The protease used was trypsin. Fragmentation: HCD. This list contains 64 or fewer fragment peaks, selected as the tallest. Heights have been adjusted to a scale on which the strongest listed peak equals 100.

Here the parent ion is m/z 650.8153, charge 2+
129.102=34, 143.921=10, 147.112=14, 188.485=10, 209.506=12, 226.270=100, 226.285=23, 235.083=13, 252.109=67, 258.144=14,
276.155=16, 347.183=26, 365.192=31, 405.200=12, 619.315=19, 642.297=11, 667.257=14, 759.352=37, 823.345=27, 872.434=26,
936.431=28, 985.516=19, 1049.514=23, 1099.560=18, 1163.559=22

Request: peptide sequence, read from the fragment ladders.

The neutral mass calculated from the precursor m/z 650.8153 and charge 2+ is 1299.616 Da.

y series from the C-terminal end, starting value H2O + H+ (19.018):
y1 147.112: +128.094 = K
y2 276.155: +129.043 = E
y3 405.200: +129.045 = E
y5 667.257: +262.057 = tentatively D + M(+15.99), order unknown
y? 823.345: +156.088 = tentatively R, or G + V, order unknown
y? 936.431: +113.086 = L/I
y? 1049.514: +113.083 = L/I
y? 1163.559: +114.045 = N
From the end of the y ladder to the whole peptide (MH+): 137.06 = H

Beginning at a proton (1.007), read the b ions from the N-terminus:
b2 252.109: +251.102 = tentatively H + N, order unknown
b3 365.192: +113.083 = L/I

So far the sequence reads HNLL[156.088][262.057]EEK, with masses in place of the unread parts. I and L are not distinguished.

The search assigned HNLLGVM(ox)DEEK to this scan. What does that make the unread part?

- GV: calculated 156.090, observed 156.088
- M(ox)D: calculated 262.062, observed 262.057
The whole peptide comes to 1299.613 Da, against 1299.616 measured.

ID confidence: almost certain
Marked peaks: 147.112 [y_1] | 276.155 [y_2] | 405.200 [y_3] | 667.257 [y_5] | 823.345 [y_7] | 936.431 [y_8] | 1049.514 [y_9] | 1163.559 [y_10] | 252.109 [b_2] | 365.192 [b_3] | 129.102 [y_1-H2O] | 258.144 [y_2-H2O] | 759.352 [y_7-CH4SO] | 872.434 [y_8-CH4SO] | 985.516 [y_9-CH4SO] | 1099.560 [y_10-CH4SO] | 235.083 [b_2-NH3] | 347.183 [b_3-H2O] | 642.297 [precursor-NH3^2]